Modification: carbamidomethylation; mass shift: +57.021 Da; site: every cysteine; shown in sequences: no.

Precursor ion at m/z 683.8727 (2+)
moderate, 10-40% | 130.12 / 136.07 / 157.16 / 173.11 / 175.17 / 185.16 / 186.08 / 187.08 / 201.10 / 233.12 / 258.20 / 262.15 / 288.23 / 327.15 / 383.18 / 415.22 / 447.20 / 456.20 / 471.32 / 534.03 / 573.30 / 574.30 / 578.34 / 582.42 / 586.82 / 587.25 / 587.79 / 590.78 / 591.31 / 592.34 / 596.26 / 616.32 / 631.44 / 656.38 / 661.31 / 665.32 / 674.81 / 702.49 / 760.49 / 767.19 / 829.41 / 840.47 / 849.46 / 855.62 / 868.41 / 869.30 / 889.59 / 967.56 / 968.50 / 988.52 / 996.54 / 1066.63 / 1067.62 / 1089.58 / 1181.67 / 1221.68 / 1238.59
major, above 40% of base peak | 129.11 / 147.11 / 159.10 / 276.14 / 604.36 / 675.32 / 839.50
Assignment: SVNNLHALLEEK (near certain)
Calculated mass: 1365.7252 Da
Precursor error: +4.1 ppm
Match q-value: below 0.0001
Protein: TATA-box-binding protein (tbp, A9A365)
Residues: 169-180
Precursor neutral mass: 1365.731 Da
Residues the ladder does not order: S1-V2, L9-E10
Peak identities:
y1-H2O+ 129.11
y1+ 147.11
a2+ 159.10
b2+ 187.08
y2-H2O+ 258.20
y2+ 276.14
b4+ 415.22
y9++ 534.03
y10++ 590.78
y5+ 631.44
b6+ 665.32
precursor-H2O++ 675.32
y6+ 702.49
y7+ 839.50
y7+ isotope 840.47
b8+ 849.46
y9+ 1066.63

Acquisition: Species: Nitrosopumilus maritimus SCM1. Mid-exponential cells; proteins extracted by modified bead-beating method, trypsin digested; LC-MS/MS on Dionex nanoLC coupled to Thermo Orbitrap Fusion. Recorded for this sample: strain: SCM1; material: whole cells; medium: trace metal clean medium with 1 mM ammonia. Peptides were generated by digestion with trypsin. MS used: Orbitrap Fusion. Fragment tolerance: 0.5 m/z.